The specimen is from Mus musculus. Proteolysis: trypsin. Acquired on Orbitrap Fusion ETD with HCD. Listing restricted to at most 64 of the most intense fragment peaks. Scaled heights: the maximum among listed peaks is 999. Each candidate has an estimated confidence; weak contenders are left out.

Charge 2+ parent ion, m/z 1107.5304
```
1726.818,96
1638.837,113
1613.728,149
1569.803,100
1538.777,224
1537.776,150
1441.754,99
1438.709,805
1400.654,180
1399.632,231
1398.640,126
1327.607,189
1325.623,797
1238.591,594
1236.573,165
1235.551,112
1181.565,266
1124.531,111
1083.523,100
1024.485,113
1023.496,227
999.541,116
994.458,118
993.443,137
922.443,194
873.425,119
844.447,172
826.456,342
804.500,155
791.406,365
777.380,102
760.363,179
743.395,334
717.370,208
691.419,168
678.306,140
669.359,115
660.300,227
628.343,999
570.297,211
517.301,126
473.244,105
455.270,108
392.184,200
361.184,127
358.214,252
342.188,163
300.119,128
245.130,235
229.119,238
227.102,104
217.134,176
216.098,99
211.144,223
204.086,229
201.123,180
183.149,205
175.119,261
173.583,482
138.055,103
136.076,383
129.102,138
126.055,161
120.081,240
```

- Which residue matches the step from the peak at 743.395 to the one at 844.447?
  gap=101.052; residue=threonine (T); residue mass=101.048

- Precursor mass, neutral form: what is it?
  M = (m/z − 1.00728) × 2 = 2213.046 Da.

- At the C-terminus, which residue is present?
  Lysine, written K.

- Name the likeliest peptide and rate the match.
  FPLMLDVYELC[+45.9877]TPELQEK
Posterior probability: 99%

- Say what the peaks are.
  m/z 517.301: y4
m/z 743.395: y6
m/z 844.447: y7
m/z 993.443: y8
m/z 1398.640: y11
m/z 245.130: b2
m/z 358.214: b3
m/z 717.370: b6
m/z 129.102: y1-H2O
m/z 217.134: a2
m/z 120.081: immonium F
m/z 136.076: immonium Y
Probably mixed in: DLYANTVLSGGTTMYPGIADR/2 at m/z 1108.04, with y1 175.119, b2 229.119, y3 361.184, b3 392.184, y6 628.343, b7 777.380, y7 791.406, y8 922.443, y9 1023.496, y11 1181.565, y12 1238.591, y13 1325.623, y14 1438.709, y15 1537.776